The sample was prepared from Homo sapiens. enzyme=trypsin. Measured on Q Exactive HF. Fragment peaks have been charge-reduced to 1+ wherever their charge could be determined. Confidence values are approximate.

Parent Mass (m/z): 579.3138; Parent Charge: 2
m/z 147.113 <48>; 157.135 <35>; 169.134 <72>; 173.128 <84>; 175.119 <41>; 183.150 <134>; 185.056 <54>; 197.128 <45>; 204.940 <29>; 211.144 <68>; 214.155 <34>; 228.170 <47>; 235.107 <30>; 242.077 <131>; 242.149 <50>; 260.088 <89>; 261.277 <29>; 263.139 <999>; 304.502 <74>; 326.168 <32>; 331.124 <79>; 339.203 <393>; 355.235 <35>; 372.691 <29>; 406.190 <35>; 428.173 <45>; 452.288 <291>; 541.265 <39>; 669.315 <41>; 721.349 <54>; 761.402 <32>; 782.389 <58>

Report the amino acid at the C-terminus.
F (phenylalanine).

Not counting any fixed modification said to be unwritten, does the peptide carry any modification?
No, there is none to report.

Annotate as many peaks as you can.
263.14 is y2 +PF, 260.09 is b3 +DSG, 331.12 is b4 +A, 428.17 is b5 +P, 541.27 is b6 +I, 669.32 is b7 +Q, 782.39 is b8 +L, 185.06 is b2-H2O, 242.08 is b3-H2O, 183.15 is internal PI-CO, 211.14 is internal PI, 214.16 is internal IQ-CO, 242.15 is internal IQ, 339.20 is internal PIQ, 355.24 is internal IQL, 452.29 is internal PIQL

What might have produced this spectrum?
DSGAPIQLIPF
Match confidence: 0.99